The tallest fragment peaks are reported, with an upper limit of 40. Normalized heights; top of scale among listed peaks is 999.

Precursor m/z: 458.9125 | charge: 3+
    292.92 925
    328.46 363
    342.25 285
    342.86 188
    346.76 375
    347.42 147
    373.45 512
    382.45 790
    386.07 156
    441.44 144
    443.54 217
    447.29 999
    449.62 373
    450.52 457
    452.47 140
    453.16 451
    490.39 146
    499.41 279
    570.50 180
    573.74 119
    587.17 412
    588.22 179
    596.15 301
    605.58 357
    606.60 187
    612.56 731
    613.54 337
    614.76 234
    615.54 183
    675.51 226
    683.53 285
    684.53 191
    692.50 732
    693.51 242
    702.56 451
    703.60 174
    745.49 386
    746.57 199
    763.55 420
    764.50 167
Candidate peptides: {"ALKDAIASDNTQK": 0.99}
Mods: none; Formula: C57H99N17O22; Error: +0.4 ppm; Explained intensity: 47%; Bonds covered: 6 of 12; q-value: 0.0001; Observed mass: 1373.716 Da; Order not shown by the fragments: A1-L2, K3-A5, N10-K13
Annotation:
ion	m/z
y7^2	382.45
y6	692.50
b6	612.56
parent-18^3	453.16
y7	763.55
y6^2	346.76
y5	605.58
b6 M+1	613.54
y11^2	596.15
b7^2	342.25
b7	683.53
b5	499.41
y6 M+1	693.51
b9^2	443.54
y5 M+1	606.60
y7 M+1	764.50
b8^2	386.07
y4	490.39

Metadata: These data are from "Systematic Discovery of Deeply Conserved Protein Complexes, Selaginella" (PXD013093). Organism of origin: Selaginella moellendorffii. Conditions of this sample: run type: fraction series; material: green tissue; extract: native protein extract, size exclusion chromatography; fraction: SEC fraction 20. Proteins were cut into peptides with trypsin. Recorded on Orbitrap Fusion Lumos. MS2 resolution: low (0.5 m/z tolerance).